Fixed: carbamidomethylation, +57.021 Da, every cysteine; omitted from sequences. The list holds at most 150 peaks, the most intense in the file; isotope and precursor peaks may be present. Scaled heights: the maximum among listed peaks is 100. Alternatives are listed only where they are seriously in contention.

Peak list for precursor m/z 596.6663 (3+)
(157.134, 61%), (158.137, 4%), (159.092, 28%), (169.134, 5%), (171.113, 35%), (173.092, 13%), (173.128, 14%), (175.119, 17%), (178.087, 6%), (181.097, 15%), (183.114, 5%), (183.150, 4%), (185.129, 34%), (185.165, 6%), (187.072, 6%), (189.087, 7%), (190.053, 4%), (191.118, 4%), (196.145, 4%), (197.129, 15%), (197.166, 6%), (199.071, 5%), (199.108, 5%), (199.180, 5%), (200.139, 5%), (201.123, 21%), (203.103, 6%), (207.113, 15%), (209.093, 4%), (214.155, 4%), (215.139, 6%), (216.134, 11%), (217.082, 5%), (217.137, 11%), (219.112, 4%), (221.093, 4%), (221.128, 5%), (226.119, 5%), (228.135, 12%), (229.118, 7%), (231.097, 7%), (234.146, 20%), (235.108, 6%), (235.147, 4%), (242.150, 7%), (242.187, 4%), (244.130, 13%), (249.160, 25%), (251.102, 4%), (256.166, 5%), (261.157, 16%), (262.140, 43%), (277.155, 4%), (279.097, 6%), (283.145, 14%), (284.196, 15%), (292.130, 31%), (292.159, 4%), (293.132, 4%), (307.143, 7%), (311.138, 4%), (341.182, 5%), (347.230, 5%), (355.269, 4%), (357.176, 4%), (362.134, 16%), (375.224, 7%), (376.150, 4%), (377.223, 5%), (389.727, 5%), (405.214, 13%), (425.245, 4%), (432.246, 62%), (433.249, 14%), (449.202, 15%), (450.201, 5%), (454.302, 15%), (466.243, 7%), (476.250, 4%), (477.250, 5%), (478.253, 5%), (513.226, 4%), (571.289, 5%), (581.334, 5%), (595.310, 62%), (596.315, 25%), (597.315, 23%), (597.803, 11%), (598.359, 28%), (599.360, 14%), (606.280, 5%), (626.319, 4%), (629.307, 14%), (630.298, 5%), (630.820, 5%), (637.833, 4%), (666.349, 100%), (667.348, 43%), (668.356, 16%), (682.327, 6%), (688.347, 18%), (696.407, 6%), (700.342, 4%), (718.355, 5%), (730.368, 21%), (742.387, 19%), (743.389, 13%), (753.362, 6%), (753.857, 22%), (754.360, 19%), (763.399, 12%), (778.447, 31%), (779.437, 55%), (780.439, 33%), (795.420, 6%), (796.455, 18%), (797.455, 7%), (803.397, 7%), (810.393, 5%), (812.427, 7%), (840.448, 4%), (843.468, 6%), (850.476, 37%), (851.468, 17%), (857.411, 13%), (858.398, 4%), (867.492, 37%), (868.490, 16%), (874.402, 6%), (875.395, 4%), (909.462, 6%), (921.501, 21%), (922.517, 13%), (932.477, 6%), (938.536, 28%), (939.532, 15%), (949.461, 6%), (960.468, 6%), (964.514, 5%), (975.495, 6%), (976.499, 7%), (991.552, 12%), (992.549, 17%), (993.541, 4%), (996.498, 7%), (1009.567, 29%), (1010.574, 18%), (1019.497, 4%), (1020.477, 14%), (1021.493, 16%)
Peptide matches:
- KIINEPTAAAIAYGLDK (confidence 99%)
Mods: none | Molecular formula: C81H134N20O25 | Theoretical neutral mass: 1786.9829 Da | Error: -3.3 ppm | Intensity explained: 43% | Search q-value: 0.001 | Observed mass: 1786.977 Da | Order not fixed by the main ion series: K1-I2, N4-E5, P6-T7, A12-Y13, D16-K17
Peak labels:
y2: 262.140
y3: 375.224
y4: 432.246
y6: 666.349
y7: 779.437
y8: 850.476
y9: 921.501
y10: 992.549
b2: 242.187
b3: 355.269
b5: 598.359
b7: 796.455
b8: 867.492
b9: 938.536
b10: 1009.567
y2-H2O: 244.130
y10-NH3: 975.495
b3-H2O++: 169.134
b5-NH3: 581.334
b7-H2O: 778.447
b7-H2O++: 389.727
b8-H2O++: 425.245
b10-H2O: 991.552
b16-H2O++: 812.427
internal AAI: 256.166
internal AYG: 292.130
internal PTAA: 341.182
internal INE: 357.176
internal IAYG: 405.214
internal YGLD: 449.202
internal AYG isotope: 293.132
y4 isotope: 433.249
internal YGLD isotope: 450.201
b5 isotope: 599.360
y6 isotope: 667.348
y6 2nd isotope: 668.356
y7 isotope: 780.439
b7 isotope: 797.455
b8 isotope: 868.490
b9 isotope: 939.532
y10-NH3 isotope: 976.499
b10 isotope: 1010.574

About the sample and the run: The peptides result from digestion with trypsin. How were the spectra acquired? On Q Exactive, using HCD.